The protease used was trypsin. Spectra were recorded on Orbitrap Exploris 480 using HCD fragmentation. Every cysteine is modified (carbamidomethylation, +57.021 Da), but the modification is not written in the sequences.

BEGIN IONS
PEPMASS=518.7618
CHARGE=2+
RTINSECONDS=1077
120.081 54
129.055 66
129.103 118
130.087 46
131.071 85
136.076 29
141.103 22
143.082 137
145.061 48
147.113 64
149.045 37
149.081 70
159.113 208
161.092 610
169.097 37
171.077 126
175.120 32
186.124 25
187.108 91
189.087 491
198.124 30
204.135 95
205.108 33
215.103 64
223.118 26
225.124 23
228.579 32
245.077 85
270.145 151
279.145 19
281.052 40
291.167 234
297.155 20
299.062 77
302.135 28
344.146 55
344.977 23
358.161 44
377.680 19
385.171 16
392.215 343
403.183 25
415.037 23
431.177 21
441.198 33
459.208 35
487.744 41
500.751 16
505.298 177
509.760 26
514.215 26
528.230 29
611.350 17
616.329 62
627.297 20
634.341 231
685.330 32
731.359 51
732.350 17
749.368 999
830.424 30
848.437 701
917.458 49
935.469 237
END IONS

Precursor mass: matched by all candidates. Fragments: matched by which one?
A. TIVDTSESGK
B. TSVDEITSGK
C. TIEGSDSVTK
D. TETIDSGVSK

TSVDEITSGK, choice B.

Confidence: 0.99
Labelled peaks:
129.103 → y1-H2O
130.087 → y1-NH3
145.061 → internal SG
147.113 → y1
161.092 → a2
171.077 → b2-H2O
186.124 → y2-H2O
187.108 → y2-NH3
189.087 → b2
204.135 → y2
215.103 → internal VD
245.077 → internal DE
270.145 → b3-H2O
291.167 → y3
302.135 → internal SVD
344.146 → internal VDE
358.161 → internal DEI
385.171 → b4-H2O
392.215 → y4
403.183 → b4
431.177 → internal SVDE
459.208 → internal DEIT
505.298 → y5
509.760 → parent-H2O^2
514.215 → b5-H2O
616.329 → y6-H2O
627.297 → b6-H2O
634.341 → y6
731.359 → y7-H2O
732.350 → y7-NH3
749.368 → y7
830.424 → y8-H2O
848.437 → y8
917.458 → y9-H2O
935.469 → y9